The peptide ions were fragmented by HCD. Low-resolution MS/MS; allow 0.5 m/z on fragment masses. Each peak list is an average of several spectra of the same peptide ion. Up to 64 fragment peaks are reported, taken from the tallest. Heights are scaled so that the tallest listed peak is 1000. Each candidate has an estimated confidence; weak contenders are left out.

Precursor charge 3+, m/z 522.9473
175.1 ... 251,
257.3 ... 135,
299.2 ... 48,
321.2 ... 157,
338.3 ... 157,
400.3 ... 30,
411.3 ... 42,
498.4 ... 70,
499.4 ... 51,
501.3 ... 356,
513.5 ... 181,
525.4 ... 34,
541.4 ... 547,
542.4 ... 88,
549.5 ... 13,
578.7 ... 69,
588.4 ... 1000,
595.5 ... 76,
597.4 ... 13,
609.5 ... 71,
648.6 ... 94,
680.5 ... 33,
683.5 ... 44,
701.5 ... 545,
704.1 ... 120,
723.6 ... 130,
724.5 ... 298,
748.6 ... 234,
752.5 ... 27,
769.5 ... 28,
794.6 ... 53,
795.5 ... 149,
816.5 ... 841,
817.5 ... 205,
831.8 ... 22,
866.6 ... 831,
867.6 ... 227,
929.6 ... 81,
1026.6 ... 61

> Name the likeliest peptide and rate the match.
1) AAERLPIDLSYYR	high, 99%

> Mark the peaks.
mz,ion
175.1,y1+
321.2,y2-NH3+
338.3,y2+
411.3,b4-NH3+
501.3,y3+
541.4,b5+
542.4,b5+ isotope
588.4,y4+
648.6,y10++
683.5,y5-H2O+
701.5,y5+
704.1,y11-H2O++
723.6,a7+
748.6,y12++
816.5,y6+
817.5,y6+ isotope
866.6,b8+
867.6,b8+ isotope
929.6,y7+
1026.6,y8+

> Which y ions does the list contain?
y1, y2, y3, y4, y5, y6, y7, y8, y10 and y12.

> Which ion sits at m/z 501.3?
m/z 501.3: y3+, the last 3 residues (YYR), charge 1+.

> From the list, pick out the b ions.
b5 and b8.

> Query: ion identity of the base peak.
The annotation at m/z 588.4 is y4+, which stands for the last 4 residues (SYYR), charge 1+.